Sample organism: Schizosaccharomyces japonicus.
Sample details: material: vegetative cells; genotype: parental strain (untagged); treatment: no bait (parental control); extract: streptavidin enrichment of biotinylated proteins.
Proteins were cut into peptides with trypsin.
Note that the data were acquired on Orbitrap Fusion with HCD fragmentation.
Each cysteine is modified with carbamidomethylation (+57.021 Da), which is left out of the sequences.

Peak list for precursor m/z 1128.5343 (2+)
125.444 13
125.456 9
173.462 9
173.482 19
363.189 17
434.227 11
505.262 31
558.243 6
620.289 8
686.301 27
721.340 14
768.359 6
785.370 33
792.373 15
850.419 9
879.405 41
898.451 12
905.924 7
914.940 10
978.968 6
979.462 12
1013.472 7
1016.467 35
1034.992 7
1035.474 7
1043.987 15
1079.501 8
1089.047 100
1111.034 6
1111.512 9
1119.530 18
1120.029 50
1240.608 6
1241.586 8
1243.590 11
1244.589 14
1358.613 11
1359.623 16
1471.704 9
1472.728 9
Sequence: VAEEEQVLDNLHSATDAASEK, 0.99
Mods: none | Error: -0.6 ppm | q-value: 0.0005 | Stretches of unproven order: V1-E3, N10-L11, S19-K21
Peak identities:
125.444 13 unassigned
125.456 9 unassigned
173.462 9 unassigned
173.482 19 unassigned
363.189 17 y3
434.227 11 y4
505.262 31 y5
558.243 6 b5
620.289 8 y6
686.301 27 b6
721.340 14 y7
768.359 6 unassigned
785.370 33 b7
792.373 15 y8
850.419 9 unassigned
879.405 41 y9
898.451 12 b8
905.924 7 y17-NH3 2+
914.940 10 unassigned
978.968 6 y18 2+
979.462 12 y18 2+ iso1
1013.472 7 b9
1016.467 35 y10
1034.992 7 unassigned
1035.474 7 unassigned
1043.987 15 unassigned
1079.501 8 unassigned
1089.047 100 unassigned
1111.034 6 unassigned
1111.512 9 unassigned
1119.530 18 parent-H2O 2+
1120.029 50 parent-NH3 2+
1240.608 6 b11
1241.586 8 unassigned
1243.590 11 y12
1244.589 14 y12 iso1
1358.613 11 y13
1359.623 16 y13 iso1
1471.704 9 y14
1472.728 9 unassigned